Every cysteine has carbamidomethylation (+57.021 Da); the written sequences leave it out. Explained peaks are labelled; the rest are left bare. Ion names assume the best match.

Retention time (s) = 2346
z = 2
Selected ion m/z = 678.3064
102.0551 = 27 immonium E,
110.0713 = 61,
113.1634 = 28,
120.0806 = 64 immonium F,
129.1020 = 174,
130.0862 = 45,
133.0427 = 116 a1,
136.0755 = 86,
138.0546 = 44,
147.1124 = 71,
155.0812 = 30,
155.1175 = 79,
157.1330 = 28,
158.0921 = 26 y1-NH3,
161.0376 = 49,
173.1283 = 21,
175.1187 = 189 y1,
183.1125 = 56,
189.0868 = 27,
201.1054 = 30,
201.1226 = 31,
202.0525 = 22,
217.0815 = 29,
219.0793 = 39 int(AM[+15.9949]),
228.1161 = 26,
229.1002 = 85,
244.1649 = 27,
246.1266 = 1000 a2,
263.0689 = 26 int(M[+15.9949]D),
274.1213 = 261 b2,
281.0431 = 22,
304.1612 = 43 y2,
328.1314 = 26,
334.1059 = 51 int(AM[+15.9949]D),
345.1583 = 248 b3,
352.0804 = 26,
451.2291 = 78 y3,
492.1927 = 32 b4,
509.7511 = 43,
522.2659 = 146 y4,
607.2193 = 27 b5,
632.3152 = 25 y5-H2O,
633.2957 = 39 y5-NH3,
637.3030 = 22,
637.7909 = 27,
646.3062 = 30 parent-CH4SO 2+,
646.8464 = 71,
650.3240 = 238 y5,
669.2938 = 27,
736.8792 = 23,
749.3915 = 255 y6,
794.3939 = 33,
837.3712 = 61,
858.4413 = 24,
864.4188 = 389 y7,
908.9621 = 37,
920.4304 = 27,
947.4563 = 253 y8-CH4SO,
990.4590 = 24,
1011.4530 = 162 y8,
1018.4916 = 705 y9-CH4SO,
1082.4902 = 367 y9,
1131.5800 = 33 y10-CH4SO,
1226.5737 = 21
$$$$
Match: CLAM[+15.9949]DVQAFER (0.99)
Modifications: oxidation on M4
Calculated monoisotopic mass: 1354.6010 Da
Mass error: -2.0 ppm
Explained intensity: 76%
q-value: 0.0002
Species: Homo sapiens

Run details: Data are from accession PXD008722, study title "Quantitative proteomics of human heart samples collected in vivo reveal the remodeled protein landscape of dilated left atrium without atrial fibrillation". The biological material was derived from Homo sapiens. Digested with trypsin. The instrument in this experiment was Q Exactive; ions were fragmented by HCD.